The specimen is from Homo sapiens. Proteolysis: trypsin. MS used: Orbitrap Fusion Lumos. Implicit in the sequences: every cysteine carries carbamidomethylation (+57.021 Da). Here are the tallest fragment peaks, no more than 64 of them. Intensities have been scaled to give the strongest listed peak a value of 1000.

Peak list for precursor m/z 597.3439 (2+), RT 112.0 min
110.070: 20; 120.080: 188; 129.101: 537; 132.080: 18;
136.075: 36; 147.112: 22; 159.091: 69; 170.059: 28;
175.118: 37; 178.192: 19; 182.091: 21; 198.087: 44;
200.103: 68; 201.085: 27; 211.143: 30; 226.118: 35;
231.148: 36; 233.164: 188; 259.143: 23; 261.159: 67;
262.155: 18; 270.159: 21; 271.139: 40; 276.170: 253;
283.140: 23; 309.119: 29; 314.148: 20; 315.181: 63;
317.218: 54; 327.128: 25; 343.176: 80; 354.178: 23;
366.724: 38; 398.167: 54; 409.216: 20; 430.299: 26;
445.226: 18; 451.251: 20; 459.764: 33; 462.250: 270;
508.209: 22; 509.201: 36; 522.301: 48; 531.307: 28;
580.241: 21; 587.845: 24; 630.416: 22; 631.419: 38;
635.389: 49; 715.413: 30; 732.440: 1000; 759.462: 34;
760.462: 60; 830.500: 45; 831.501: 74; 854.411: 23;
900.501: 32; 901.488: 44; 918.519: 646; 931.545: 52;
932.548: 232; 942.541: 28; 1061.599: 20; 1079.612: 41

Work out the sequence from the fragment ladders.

A precursor at m/z 597.3439 with charge 2+ means a neutral mass of 1192.673 Da.

From a start of water plus a proton (19.018), the y ions read from the C-terminal end:
y1 175.118: +156.100 = R
y2 262.155: +87.037 = S
y3 409.216: +147.061 = F
y4 522.301: +113.085 = L/I
y5 635.389: +113.088 = L/I
y6 732.440: +97.051 = P
y7 918.519: +186.079 = W
From the final y ion to the full peptide (MH+): 275.16 = possibly F + K (order not shown)

b ladder from the N-terminus, baseline proton = 1.007:
b2 276.170: +275.163 = possibly F + K (order not shown)
b3 462.250: +186.080 = W
b ion 932.548: +470.298 = an open gap
From the last b ion to the whole peptide (MH+, less water): 243.12 = possibly D + K, or R + S (order not shown)

Reading, N- to C-terminus: [gap 275.163]WPLLFSR (unresolved stretches are given as masses). Each L may be isoleucine.

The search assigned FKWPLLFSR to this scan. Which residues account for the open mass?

The gap of 275.163 is FK, calculated 275.163.
Total: 1192.676 Da calculated, 1192.673 Da from the precursor.

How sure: very strong, 99%
Peak identities:
120.080,F immonium
159.091,W immonium
175.118,y1
211.143,internal PL
259.143,b2-NH3
262.155,y2
276.170,b2
315.181,internal KW
366.724,y6^2
409.216,y3
445.226,b3-NH3
451.251,y7-NH3^2
459.764,y7^2
462.250,b3
522.301,y4
635.389,y5
715.413,y6-NH3
732.440,y6
900.501,y7-H2O
901.488,y7-NH3
918.519,y7
932.548,b7
Probable second peptide in the scan: LFTAESLIGLK, 2+, precursor 596.35. Ions: y1 147.112, b2 261.159, y3 317.218, y4 430.299, y6 630.416, y7 759.462, y8 830.500, y9 931.545